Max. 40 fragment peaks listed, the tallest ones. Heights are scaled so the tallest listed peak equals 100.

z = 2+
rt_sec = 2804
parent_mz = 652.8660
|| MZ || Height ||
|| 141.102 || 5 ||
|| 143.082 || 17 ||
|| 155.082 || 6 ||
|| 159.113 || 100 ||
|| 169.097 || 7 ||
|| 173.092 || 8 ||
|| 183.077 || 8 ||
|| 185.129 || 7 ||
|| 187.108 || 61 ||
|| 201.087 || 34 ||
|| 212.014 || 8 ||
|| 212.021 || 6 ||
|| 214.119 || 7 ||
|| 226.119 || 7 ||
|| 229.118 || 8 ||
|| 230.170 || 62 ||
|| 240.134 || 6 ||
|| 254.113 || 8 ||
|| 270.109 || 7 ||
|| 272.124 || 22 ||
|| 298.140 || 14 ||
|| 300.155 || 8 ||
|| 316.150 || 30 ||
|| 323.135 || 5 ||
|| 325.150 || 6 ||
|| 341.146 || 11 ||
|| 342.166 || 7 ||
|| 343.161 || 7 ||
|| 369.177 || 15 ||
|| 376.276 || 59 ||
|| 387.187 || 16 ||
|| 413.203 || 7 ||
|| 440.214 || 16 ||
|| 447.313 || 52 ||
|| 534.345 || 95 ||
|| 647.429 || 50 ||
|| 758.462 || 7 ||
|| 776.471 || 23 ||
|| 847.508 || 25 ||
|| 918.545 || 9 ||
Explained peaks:
| m/z | ion |
|---|---|
| 376.276 | y1 +K[TMT6plex] |
| 447.313 | y2 +A |
| 534.345 | y3 +S |
| 647.429 | y4 +L |
| 776.471 | y5 +E |
| 847.508 | y6 +A |
| 918.545 | y7 +A |
| 187.108 | b2 +SV |
| 316.150 | b3 +E |
| 387.187 | b4 +A |
| 758.462 | y5-H2O |
| 169.097 | b2-H2O |
| 298.140 | b3-H2O |
| 369.177 | b4-H2O |
| 440.214 | b5-H2O |
| 159.113 | a2 |
| 143.082 | internal-AA |
| 173.092 | internal-EA-CO |
| 183.077 | internal-EA-H2O |
| 201.087 | internal-EA |
| 214.119 | internal-AAA |
| 229.118 | internal-VE |
| 254.113 | internal-EAA-H2O |
| 272.124 | internal-EAA |
| 300.155 | internal-VEA |
| 343.161 | internal-EAAA |
| 230.170 | intact tag |
Matches: {"SVEAAAELSAK[TMT6plex]": "high, 99%"}
PTMs: a TMT 6/10/11-plex tag on K11
Calculated mass: 1303.7186 Da
Precursor error: -0.9 ppm
Explained intensity: 90%
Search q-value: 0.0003
Source protein: Parathymosin (Ptms, Q9D0J8)

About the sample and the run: Sample: Mus musculus. Experimental condition: material: liver. Proteolysis: trypsin. MS/MS acquired on Q Exactive HF.